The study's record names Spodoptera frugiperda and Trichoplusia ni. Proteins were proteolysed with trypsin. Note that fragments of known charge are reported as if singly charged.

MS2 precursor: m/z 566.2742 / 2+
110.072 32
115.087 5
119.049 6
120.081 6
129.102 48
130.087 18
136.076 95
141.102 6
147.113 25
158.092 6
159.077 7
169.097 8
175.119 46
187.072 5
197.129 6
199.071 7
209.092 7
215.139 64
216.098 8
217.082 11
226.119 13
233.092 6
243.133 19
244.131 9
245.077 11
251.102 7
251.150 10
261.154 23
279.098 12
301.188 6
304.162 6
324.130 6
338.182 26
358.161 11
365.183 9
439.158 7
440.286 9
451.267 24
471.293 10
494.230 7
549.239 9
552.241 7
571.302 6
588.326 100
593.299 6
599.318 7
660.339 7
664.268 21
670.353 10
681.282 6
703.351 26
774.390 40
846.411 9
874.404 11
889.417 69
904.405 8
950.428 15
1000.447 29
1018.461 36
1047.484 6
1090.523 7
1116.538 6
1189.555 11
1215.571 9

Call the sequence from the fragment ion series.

The uncharged mass of the precursor at m/z 566.2742 (2+) is 1130.534 Da.

y series, read from the C-terminus, beginning at water plus a proton (19.018):
y1 175.119: +156.101 = R
y2 338.182: +163.063 = Y
y3 451.267: +113.085 = L/I
y4 588.326: +137.059 = H
y5 703.351: +115.025 = D
y6 774.390: +71.039 = A
y7 889.417: +115.027 = D
y8 1018.461: +129.044 = E
MH+ minus the last y ion: 113.08 = L/I

Here is the b series, read from the N-terminus and starting from a proton (1.007):
b2 243.133: +242.126 = a gap consistent with E + L/I, or K + N
b3 358.161: +115.028 = D
b? 681.282: +323.121 = a gap consistent with H + W
What remains between the final b ion and the whole peptide (MH+, less water)? 432.25 = an unresolved gap

Assigned peptide LEDADHLYR, theoretical mass 1130.536 Da. The ladders do not distinguish L from I.

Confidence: almost certain
Peak annotations: 110.072 = immonium H, 136.076 = immonium Y, 158.092 = y1-NH3, 159.077 = internal-DA-CO, 175.119 = y1, 187.072 = internal-DA, 215.139 = a2, 217.082 = internal-ED-CO, 243.133 = b2, 245.077 = internal-ED, 251.150 = internal-HL, 324.130 = internal-ADH, 338.182 = y2, 358.161 = b3, 439.158 = internal-DADH, 451.267 = y3, 571.302 = y4-NH3, 588.326 = y4, 681.282 = b6, 703.351 = y5, 774.390 = y6, 889.417 = y7, 1000.447 = y8-H2O, 1018.461 = y8